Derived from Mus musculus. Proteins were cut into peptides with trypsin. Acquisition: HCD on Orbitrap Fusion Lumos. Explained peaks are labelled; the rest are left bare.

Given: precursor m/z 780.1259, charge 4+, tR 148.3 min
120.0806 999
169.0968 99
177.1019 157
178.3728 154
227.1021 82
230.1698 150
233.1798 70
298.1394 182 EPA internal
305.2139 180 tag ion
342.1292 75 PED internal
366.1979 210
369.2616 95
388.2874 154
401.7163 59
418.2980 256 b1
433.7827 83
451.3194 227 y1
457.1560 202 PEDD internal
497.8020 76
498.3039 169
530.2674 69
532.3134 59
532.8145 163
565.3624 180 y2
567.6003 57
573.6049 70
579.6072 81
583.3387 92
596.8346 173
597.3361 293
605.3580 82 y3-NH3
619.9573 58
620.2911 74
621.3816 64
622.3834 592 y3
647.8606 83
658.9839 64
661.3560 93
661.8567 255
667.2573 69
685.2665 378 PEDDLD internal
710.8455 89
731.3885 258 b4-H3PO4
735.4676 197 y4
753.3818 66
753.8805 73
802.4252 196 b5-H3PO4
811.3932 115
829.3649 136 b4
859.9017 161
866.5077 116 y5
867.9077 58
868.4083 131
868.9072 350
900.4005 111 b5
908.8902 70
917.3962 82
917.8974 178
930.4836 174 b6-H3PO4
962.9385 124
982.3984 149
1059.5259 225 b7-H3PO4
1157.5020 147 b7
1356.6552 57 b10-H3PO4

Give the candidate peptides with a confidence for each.
(+304.21)-IES(+79.97)DAQEPAEPEDDLDIMLGNK(+304.21)
Probability: 0.99

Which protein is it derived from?
Eukaryotic translation initiation factor 2 subunit 2 (Eif2s2, Q99L45), residues 103 to 124.

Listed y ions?
y1, y2, y3, y4 and y5.

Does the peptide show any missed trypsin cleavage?
Missed sites: 0.